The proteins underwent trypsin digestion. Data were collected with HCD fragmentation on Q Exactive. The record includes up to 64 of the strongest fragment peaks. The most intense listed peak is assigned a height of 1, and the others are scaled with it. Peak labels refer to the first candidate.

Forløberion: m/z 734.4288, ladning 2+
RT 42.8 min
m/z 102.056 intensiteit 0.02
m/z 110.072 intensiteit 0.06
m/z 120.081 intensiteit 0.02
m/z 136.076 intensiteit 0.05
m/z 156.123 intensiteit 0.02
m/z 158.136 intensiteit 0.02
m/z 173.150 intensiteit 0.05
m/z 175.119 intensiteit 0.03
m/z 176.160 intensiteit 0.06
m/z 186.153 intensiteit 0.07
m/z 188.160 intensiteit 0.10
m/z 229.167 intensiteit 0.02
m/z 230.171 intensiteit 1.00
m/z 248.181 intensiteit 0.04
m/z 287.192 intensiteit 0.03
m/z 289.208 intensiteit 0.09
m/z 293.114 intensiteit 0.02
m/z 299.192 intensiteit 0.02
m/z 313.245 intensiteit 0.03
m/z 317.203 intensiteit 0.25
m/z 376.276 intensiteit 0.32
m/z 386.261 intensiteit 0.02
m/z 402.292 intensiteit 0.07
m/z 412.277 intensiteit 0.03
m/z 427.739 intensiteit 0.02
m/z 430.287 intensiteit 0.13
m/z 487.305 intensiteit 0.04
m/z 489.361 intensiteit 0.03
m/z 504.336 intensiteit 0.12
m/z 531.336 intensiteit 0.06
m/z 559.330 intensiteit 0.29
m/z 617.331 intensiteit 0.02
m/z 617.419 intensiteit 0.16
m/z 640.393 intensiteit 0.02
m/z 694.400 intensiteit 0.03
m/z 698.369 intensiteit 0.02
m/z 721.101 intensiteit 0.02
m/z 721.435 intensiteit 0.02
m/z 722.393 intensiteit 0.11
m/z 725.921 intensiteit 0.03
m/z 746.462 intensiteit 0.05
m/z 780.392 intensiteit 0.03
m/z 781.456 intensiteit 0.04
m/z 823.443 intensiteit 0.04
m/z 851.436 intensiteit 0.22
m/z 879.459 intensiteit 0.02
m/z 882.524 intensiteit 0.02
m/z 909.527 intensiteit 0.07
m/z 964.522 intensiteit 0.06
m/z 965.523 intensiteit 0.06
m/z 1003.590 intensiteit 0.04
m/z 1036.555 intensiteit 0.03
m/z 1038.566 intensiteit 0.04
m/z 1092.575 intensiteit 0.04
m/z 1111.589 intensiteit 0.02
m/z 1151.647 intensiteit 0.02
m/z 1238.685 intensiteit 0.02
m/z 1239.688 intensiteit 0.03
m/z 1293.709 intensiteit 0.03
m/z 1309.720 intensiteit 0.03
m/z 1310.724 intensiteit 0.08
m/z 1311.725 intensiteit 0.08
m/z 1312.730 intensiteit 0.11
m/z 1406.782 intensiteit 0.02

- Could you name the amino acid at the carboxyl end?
  Residue: lysine (K).

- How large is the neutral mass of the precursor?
  Result 1466.843 Da; calc: (m/z − 1.00728) × 2.

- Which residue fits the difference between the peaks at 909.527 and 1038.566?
  The distance between the peaks is 129.039, which fits the residue mass of glutamate (E), 129.043.

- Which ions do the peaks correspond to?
  376.28: y1 +K(tmt), 504.34: y2 +Q, 617.42: y3 +L, 746.46: y4 +E, 909.53: y5 +Y, 1038.57: y6 +E, 1151.65: y7 +L, 317.20: b1 +(tmt)-S, 430.29: b2 +L, 559.33: b3 +E, 722.39: b4 +Y, 851.44: b5 +E, 964.52: b6 +L, 1092.58: b7 +Q, 487.31: y2-NH3, 412.28: b2-H2O, 289.21: a1, 402.29: a2, 531.34: a3, 694.40: a4, 823.44: a5, 725.92: parent-NH3++, 293.11: int EY, 102.06: imm. E, 136.08: imm. Y, 230.17: whole tag, 965.52: b6 13C

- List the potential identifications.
  (tmt)-SLEYELQK(tmt)
Estimated confidence: 99%

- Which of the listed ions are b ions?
  b1, b2, b3, b4, b5, b6 and b7.

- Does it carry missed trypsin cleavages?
  There are none.

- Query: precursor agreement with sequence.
  From the calculated m/z, 734.4266, an error of +3.0 ppm follows.

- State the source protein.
  Nesprin-1 (Syne1, Q6ZWR6), residues 4028 to 4035.